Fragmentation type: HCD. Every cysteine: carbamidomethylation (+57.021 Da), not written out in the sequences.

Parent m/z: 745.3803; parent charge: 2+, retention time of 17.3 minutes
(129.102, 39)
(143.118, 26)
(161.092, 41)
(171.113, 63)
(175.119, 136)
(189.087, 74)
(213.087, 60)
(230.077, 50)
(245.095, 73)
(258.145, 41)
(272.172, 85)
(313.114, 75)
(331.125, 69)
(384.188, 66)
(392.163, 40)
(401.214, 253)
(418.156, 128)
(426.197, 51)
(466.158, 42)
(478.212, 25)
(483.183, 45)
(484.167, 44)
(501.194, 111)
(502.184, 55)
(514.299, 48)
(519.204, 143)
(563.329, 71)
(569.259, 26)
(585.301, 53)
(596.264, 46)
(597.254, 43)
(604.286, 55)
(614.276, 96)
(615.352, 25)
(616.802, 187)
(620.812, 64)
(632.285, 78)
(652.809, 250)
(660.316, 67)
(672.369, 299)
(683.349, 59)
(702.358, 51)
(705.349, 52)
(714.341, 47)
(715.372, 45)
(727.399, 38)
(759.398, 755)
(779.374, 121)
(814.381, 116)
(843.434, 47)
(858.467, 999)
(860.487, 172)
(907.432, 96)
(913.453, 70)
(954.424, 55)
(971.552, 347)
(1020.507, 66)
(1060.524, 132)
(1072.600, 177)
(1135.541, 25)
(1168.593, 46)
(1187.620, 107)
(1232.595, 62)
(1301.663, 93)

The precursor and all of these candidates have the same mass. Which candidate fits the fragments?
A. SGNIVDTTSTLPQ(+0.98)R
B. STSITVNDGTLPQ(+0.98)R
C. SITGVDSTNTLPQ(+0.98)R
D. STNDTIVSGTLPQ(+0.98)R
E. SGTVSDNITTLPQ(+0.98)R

Candidate D.

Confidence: 0.99
Annotated peaks: {"175.119": "y1", "401.214": "y3", "514.299": "y4", "615.352": "y5", "672.369": "y6", "759.398": "y7", "858.467": "y8", "971.552": "y9", "1072.600": "y10", "1187.620": "y11", "1301.663": "y12", "189.087": "b2", "418.156": "b4", "519.204": "b5", "632.285": "b6", "384.188": "y3-NH3", "501.194": "b5-H2O", "614.276": "b6-H2O", "1168.593": "b12-H2O", "161.092": "a2", "230.077": "internal-ND", "313.114": "internal-TND-H2O", "331.125": "internal-TND"}